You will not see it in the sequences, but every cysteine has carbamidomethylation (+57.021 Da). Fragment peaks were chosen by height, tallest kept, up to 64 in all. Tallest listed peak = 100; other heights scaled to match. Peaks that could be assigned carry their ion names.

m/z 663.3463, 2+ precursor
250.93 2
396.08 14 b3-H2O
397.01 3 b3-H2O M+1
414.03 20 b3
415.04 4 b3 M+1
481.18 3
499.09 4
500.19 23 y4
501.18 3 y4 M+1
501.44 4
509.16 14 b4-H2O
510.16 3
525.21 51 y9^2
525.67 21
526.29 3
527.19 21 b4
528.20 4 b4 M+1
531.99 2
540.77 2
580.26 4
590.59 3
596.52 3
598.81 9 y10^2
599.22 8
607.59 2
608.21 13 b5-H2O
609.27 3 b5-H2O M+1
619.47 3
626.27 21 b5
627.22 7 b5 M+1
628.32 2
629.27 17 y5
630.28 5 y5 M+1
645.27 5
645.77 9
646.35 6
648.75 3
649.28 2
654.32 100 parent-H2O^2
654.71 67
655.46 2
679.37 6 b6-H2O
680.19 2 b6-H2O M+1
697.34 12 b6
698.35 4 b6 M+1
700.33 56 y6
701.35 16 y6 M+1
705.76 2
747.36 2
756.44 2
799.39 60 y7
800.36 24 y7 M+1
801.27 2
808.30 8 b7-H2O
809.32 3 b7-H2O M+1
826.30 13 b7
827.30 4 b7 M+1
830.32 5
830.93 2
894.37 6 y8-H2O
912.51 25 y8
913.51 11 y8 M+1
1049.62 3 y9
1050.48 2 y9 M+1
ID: EFHLVAEPVER, 99%
PTMs: none; Calculated monoisotopic mass: 1324.6776 Da; Precursor error: +0.4 ppm; Matched intensity: 77%; Backbone bonds with an ion: 7 of 10; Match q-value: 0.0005; Observed mass: 1324.678 Da; Residues whose order the peaks leave open: P8-R11

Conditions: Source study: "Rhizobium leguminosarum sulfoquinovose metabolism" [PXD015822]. The sample originates from Rhizobium cf. leguminosarum. Sample conditions: material: whole cell lysate; treatment: sulfoquinovose. The protease here was trypsin. For these measurements the instrument was LTQ Orbitrap Elite and fragmentation was done by CID. Fragment tolerance: 0.5 m/z.